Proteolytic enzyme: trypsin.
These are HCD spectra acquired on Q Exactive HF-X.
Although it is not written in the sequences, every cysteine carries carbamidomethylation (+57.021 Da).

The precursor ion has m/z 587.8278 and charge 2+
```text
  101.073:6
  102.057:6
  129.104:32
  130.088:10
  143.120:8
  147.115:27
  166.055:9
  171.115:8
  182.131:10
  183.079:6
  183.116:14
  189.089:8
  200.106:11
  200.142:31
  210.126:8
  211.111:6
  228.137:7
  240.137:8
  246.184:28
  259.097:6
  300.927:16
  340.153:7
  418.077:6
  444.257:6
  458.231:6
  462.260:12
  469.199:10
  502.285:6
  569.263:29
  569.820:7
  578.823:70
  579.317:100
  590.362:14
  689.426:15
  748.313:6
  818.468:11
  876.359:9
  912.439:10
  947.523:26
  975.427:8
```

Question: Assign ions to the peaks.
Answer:
| m/z | ion |
|---|---|
| 147.115 | y1 +K |
| 246.184 | y2 +V |
| 462.260 | y4 +SE |
| 590.362 | y5 +K |
| 689.426 | y6 +V |
| 818.468 | y7 +E |
| 947.523 | y8 +E |
| 228.137 | b2 +QV |
| 129.104 | y1-H2O |
| 130.088 | y1-NH3 |
| 444.257 | y4-H2O |
| 210.126 | b2-H2O |
| 211.111 | b2-NH3 |
| 340.153 | b3-NH3 |
| 469.199 | b4-NH3 |
| 912.439 | b8-NH3 |
| 101.073 | a1 |
| 200.142 | a2 |
| 578.823 | precursor-H2O^2 |
| 579.317 | precursor-NH3^2 |
| 259.097 | int. EE |
| 102.057 | imm(E) |

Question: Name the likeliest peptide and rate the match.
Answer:
* QVEEVKSEVK (prob. 0.99)

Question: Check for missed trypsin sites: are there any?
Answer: 1 (after K6).

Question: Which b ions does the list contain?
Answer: b2.